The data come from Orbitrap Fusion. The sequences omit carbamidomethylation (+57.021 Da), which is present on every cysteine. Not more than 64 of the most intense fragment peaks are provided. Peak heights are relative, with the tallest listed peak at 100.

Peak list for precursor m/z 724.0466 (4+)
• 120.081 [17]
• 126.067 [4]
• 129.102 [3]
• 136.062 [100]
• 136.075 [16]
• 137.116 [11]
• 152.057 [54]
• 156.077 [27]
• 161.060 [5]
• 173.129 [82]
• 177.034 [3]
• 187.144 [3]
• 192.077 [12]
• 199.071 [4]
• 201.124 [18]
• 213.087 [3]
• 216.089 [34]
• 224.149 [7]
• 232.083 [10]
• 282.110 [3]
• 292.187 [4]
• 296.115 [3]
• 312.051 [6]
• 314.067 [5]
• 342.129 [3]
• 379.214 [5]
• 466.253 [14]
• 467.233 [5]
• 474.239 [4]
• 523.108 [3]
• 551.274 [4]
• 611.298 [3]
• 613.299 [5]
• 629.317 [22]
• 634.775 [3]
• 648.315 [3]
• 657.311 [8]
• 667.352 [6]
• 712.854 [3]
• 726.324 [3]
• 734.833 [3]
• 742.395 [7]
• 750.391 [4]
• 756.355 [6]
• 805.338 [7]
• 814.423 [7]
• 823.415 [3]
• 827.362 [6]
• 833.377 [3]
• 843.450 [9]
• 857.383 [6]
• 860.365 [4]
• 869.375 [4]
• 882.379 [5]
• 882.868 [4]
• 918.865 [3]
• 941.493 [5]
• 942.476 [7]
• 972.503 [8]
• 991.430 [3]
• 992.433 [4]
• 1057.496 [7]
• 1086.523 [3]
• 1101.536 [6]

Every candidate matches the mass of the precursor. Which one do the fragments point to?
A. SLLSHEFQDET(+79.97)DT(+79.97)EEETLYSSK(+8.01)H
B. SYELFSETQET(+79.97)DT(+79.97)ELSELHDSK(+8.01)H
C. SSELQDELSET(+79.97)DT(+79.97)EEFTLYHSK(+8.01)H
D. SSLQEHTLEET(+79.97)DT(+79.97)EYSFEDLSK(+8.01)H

Candidate A. The number of matched b and y ions is 16 for A, 3 for B, 3 for C and 4 for D.

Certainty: confident
Labelled peaks:
- 120.081: immonium F
- 136.075: immonium Y
- 156.077: y1
- 173.129: a2
- 201.124: b2
- 224.149: internal SK(+8.01)
- 292.187: y2
- 379.214: y3
- 466.253: y4
- 467.233: internal LSHE
- 474.239: internal YSSK(+8.01)
- 551.274: y9 2+
- 611.298: y5-H2O
- 629.317: y5
- 657.311: y11-H3PO4 2+
- 667.352: b6
- 742.395: y6
- 805.338: y13-H3PO4 2+
- 814.423: b7
- 843.450: y7
- 918.865: y14 2+
- 942.476: b8
- 972.503: y8
- 1057.496: b9
- 1101.536: y9